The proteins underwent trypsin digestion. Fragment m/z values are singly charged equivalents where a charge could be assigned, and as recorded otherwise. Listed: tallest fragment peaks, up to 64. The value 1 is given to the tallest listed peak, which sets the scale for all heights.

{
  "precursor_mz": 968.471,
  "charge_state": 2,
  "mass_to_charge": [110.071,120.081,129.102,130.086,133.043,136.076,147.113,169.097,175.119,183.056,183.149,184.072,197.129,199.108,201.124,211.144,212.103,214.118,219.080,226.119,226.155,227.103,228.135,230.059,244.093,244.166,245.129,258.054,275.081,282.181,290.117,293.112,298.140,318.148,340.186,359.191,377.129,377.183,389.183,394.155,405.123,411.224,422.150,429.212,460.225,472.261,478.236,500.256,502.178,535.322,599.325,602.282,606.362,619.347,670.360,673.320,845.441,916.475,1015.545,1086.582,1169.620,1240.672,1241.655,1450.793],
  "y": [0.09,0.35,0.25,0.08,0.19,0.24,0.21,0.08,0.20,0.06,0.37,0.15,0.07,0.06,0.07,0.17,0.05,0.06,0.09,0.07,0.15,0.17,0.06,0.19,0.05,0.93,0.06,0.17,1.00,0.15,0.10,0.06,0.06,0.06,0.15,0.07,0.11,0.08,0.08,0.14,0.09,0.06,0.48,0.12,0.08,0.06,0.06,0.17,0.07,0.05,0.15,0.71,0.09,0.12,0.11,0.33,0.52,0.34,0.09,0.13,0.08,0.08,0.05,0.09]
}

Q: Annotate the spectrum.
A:
* 147.113 = y1
* 244.166 = y2
* 359.191 = y3
* 619.347 = y5
* 845.441 = y7
* 916.475 = y8
* 1015.545 = y9
* 1086.582 = y10
* 275.081 = b2
* 422.150 = b3
* 129.102 = y1-H2O
* 130.086 = y1-NH3
* 226.155 = y2-H2O
* 1169.620 = y11-CH4SO
* 1450.793 = y14-CH4SO
* 258.054 = b2-NH3
* 405.123 = b3-NH3
* 502.178 = b4-NH3
* 133.043 = a1
* 394.155 = a3
* 169.097 = internal AP
* 183.149 = internal PI-CO
* 199.108 = internal PE-CO
* 211.144 = internal PI
* 219.080 = internal AM(ox)
* 227.103 = internal PE
* 245.129 = internal FP
* 282.181 = internal PIA
* 290.117 = internal AM(ox)A
* 298.140 = internal APE
* 318.148 = internal M(ox)AV
* 340.186 = internal PEL
* 389.183 = internal AM(ox)AV
* 411.224 = internal APEL
* 500.256 = internal PIAM(ox)A
* 599.325 = internal PIAM(ox)AV
* 602.282 = internal PELFD
* 120.081 = F immonium

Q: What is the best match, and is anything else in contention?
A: C(cam)NFPIAM(ox)AVAPELFDPK (99%)